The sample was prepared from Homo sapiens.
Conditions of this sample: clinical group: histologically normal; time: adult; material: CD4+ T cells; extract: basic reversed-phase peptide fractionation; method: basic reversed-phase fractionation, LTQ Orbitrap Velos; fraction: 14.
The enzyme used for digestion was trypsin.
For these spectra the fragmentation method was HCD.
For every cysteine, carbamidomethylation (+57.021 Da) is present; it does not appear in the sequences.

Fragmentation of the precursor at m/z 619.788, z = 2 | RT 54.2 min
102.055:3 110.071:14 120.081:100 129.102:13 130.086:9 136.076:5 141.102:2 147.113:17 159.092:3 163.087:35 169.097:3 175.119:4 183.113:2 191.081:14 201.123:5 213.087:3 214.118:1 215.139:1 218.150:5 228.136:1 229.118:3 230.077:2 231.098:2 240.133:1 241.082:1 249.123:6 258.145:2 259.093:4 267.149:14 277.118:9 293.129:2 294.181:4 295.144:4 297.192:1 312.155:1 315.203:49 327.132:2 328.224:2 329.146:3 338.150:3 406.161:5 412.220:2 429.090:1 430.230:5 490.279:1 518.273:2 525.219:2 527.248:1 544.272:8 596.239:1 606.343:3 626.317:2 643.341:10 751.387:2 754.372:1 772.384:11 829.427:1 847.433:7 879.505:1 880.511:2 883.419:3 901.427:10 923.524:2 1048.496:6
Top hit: [Carbamyl]-FFEEVNDPAK (99%)
Chemical formula: C56H79N13O19 | Neutral mass: 1237.561 Da | Stretches of unproven order: none
Assignments:
imm. E	102.06
imm. F	120.08
y1-18	129.10
y1-17	130.09
int(PA-28)	141.10
y1	147.11
a1	163.09
int(PA)	169.10
b1	191.08
y2-17	201.12
int(DP)	213.09
int(VN)	214.12
y2	218.15
int(EV)	229.12
int(ND)	230.08
int(EE-28)	231.10
int(EE-18)	241.08
int(FE-28)	249.12
int(EE)	259.09
int(FE)	277.12
y3-18	297.19
y3	315.20
int(NDP)	327.13
int(VND)	329.15
b2	338.15
int(FEE)	406.16
y4-18	412.22
y4	430.23
y5-17	527.25
y5	544.27
b4	596.24
y6-17	626.32
y6	643.34
y7-18	754.37
y7	772.38
y8-18	883.42
y8	901.43
y9	1048.50